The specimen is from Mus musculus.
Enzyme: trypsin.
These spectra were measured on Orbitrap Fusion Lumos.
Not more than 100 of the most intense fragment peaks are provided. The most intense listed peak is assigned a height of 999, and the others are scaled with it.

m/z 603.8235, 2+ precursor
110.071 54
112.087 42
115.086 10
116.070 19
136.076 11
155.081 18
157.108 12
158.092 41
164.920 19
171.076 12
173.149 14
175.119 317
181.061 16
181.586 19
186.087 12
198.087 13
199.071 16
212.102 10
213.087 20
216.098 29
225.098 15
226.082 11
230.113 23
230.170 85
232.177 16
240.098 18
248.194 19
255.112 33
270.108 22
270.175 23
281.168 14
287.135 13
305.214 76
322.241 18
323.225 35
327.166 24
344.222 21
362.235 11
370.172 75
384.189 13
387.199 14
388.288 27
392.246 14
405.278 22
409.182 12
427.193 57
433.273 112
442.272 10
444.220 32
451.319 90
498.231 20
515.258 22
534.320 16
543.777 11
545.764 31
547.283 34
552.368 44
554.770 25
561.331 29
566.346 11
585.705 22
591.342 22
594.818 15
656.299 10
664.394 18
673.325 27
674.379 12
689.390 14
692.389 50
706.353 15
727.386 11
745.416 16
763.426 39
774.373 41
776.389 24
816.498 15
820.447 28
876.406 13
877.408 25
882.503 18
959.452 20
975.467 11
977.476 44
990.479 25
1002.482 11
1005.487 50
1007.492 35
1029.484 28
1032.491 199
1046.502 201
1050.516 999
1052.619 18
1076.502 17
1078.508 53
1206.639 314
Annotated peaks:
  175.119 y1 +R
  387.199 y3 +PD
  444.220 y4 +G
  515.258 y5 +A
  673.325 y7 +GT
  774.373 y8 +T
  433.273 b1 +(tmtpro)-Q
  534.320 b2 +T
  591.342 b3 +G
  692.389 b4 +T
  763.426 b5 +A
  820.447 b6 +G
  157.108 y1-H2O
  158.092 y1-NH3
  370.172 y3-NH3
  427.193 y4-NH3
  498.231 y5-NH3
  656.299 y7-NH3
  674.379 b4-H2O
  745.416 b5-H2O
  405.278 a1
  664.394 a4
  594.818 prec-H2O²⁺
  1206.639 prec
  212.102 internal GTA-H2O
  230.113 internal GTA
  270.108 internal GPD
  287.135 internal GTAG
  327.166 internal TAGP
  112.087 Imm-R-NH3
  305.214 cleaved tag
Hits:
1) (tmtpro)-QTGTAGPDR	secure, 99%
Precursor error: -0.0 ppm | Matched intensity: 35% | Cleavages seen: 7 of 8 | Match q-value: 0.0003 | Source protein: Thymocyte nuclear protein 1 (Thyn1, Q91YJ3) | Residues: 8-16 | Protein's organism: Mus musculus